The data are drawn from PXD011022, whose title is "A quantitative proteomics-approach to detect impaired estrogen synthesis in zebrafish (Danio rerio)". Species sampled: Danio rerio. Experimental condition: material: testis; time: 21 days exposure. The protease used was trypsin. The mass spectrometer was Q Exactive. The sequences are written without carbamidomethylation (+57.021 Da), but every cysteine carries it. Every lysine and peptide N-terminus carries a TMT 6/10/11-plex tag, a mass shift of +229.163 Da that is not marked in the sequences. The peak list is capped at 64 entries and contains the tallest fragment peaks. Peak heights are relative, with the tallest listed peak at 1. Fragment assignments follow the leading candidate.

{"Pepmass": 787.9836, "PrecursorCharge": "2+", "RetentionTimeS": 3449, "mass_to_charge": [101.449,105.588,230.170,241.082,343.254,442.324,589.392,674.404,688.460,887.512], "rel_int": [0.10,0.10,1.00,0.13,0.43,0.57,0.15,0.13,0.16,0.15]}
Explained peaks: 674.40 y(5); 887.51 y(8); 343.25 b(1); 442.32 b(2); 589.39 b(3); 688.46 b(4); 230.17 whole tag
Putative peptide: IVFVVGGPGSGK
Match confidence: fairly confident
Formula: C68[13C]8H125N15[15N]2O18
Explained intensity: 89%
Cleavages seen: 5 of 11
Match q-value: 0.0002
Protein: Adenylate kinase isoenzyme 1 isoform X1 (ak1, A0AC58JIH8)
Position in protein: 10-21
Protein's organism: Danio rerio
Order not fixed by the main ion series: V5-G7, P8-K12